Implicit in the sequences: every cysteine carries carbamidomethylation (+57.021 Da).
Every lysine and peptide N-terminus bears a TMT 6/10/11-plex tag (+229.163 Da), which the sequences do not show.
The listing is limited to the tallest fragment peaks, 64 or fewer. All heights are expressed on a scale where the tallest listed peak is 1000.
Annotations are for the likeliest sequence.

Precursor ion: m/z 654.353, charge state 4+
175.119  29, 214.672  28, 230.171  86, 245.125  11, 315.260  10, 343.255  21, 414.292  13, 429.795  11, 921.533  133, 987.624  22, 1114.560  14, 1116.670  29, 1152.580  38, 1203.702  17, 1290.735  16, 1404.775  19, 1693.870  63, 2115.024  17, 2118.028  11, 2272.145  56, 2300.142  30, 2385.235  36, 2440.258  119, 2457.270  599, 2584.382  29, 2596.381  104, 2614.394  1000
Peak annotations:
m/z 2614.39: p
m/z 921.53: y6
m/z 230.17: whole tag
m/z 1693.87: b12
m/z 2272.15: y17
m/z 175.12: y1
m/z 1116.67: b6
m/z 987.62: b5
m/z 343.26: b1
m/z 1404.78: b9
m/z 1203.70: b7
m/z 1290.74: b8
m/z 414.29: b2
m/z 429.80: b4(2+)
m/z 245.13: y2-NH3
m/z 315.26: a1
Plausible peptides: {"LASKEESSNSSDSKSQSR": 0.99}
Chemical formula: C98[13C]12H187N28[15N]3O41
Monoisotopic mass: 2613.3814 Da
Explained intensity: 60%
Cleavages seen: 10 of 17
Precursor neutral mass: 2613.383 Da

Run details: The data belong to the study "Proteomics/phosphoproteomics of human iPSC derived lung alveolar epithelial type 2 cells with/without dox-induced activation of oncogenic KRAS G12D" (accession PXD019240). This one is from Homo sapiens. Proteins were subjected to digestion with trypsin. Mass spectrometer used: Q Exactive HF-X. Charge deconvolution was applied to those fragments whose charge was readable.